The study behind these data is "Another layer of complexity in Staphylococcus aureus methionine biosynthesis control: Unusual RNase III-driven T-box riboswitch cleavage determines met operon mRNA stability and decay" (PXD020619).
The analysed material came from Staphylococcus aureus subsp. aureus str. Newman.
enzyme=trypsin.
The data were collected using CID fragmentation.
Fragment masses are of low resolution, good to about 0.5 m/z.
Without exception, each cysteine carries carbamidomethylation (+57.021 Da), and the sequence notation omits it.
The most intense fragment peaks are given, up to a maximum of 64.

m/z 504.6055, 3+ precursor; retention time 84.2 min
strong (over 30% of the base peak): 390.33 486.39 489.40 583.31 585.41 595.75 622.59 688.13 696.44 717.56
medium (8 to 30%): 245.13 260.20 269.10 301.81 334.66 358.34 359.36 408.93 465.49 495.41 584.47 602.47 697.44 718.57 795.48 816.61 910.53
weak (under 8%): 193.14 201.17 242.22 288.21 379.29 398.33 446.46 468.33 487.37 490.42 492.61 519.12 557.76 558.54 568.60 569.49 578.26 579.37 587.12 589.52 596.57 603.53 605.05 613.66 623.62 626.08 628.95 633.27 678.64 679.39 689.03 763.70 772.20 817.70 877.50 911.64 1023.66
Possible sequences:
- HMAQDIVDLVSKR (confidence 0.99)
Modified residues: none | Chemical formula: C64H110N20O20S | Precursor error: +1.4 ppm | Explained intensity: 65% | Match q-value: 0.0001 | Protein's organism: Staphylococcus aureus
Peak identities: 390.33 y3+, 489.40 y4+, 602.47 y5+, 301.81 y5++, 717.56 y6+, 359.36 y6++, 816.61 y7+, 408.93 y7++, 465.49 y8++, 587.12 y10++, 622.59 y11++, 688.13 y12++, 269.10 b2+, 468.33 b4+, 583.31 b5+, 696.44 b6+, 795.48 b7+, 398.33 b7++, 910.53 b8+, 1023.66 b9+, 585.41 y5-NH3+, 490.42 y4+ isotope, 603.53 y5+ isotope, 697.44 b6+ isotope, 718.57 y6+ isotope, 817.70 y7+ isotope